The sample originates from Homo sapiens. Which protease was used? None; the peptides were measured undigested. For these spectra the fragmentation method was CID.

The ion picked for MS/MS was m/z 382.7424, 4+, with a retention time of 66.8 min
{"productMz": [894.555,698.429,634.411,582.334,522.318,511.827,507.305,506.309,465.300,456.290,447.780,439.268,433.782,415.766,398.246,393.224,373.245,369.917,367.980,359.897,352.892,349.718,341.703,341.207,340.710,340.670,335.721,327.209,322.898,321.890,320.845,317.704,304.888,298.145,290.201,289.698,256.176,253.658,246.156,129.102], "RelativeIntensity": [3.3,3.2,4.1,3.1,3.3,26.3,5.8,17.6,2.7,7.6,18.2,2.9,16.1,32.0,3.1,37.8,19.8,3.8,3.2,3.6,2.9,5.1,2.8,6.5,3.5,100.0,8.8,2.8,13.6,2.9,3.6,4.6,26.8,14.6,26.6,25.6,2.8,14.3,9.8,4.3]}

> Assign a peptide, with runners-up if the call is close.
RVKTNVPVKLFAR (confidence 99%)

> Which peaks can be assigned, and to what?
393.22	y3
415.77	y7^2
511.83	b9^2
447.78	b8^2
506.31	y4
253.66	y4^2
246.16	y2
341.21	b6-17^2
349.72	b6^2
317.70	y5^2
340.71	b6-18^2
894.56	b8
522.32	y9^2
698.43	b6
398.25	b7^2
582.33	b5-17
439.27	b8-17^2
256.18	b2
465.30	y8^2